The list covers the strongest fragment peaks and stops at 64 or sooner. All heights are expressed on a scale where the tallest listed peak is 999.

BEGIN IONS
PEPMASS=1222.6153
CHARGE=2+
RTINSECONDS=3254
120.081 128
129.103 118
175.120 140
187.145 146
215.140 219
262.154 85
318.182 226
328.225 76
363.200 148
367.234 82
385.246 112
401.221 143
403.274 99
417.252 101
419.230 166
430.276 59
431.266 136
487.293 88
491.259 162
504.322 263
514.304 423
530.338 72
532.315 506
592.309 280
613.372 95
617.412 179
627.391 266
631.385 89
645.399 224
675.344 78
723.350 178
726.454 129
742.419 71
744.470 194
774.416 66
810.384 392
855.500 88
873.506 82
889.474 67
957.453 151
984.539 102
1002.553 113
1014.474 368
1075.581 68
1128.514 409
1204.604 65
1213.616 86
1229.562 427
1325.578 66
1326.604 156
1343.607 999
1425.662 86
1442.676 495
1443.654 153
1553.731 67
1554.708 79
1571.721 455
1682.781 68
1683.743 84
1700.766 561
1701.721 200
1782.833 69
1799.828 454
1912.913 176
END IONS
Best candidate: TLLGFIVEEVNTNGFSMTQTSR
Confidence in the match: firm
Calculated mass: 2443.2053 Da
Explained intensity: 80%
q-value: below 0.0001
Protein match: Conserved domain protein (DVU_1985, Q72AK7)
Organism: Nitratidesulfovibrio vulgaris
Neutral mass: 2443.216 Da
Residues whose order the peaks leave open: T1-L2
Ion assignments:
175.120  y1
262.154  y2
363.200  y3
491.259  y4
592.309  y5
723.350  y6
810.384  y7
957.453  y8
1014.474  y9
1128.514  y10
1229.562  y11
1343.607  y12
1442.676  y13
1571.721  y14
1700.766  y15
1799.828  y16
1912.913  y17
215.140  b2
328.225  b3
385.246  b4
532.315  b5
645.399  b6
744.470  b7
873.506  b8
1002.553  b9
1425.662  y13-NH3
1683.743  y15-NH3
367.234  b4-H2O
514.304  b5-H2O
627.391  b6-H2O
726.454  b7-H2O
855.500  b8-H2O
984.539  b9-H2O
187.145  a2
504.322  a5
1213.616  parent-H2O++
318.182  internal-LGF
417.252  internal-GFIV
431.266  internal-LLGF
120.081  imm(F)

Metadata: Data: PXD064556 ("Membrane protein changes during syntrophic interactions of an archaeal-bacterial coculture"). Species listed for the study: Nitratidesulfovibrio vulgaris str. Hildenborough and Methanococcus maripaludis S2. Digestion enzyme: trypsin. Setup: Orbitrap Exploris 480, HCD.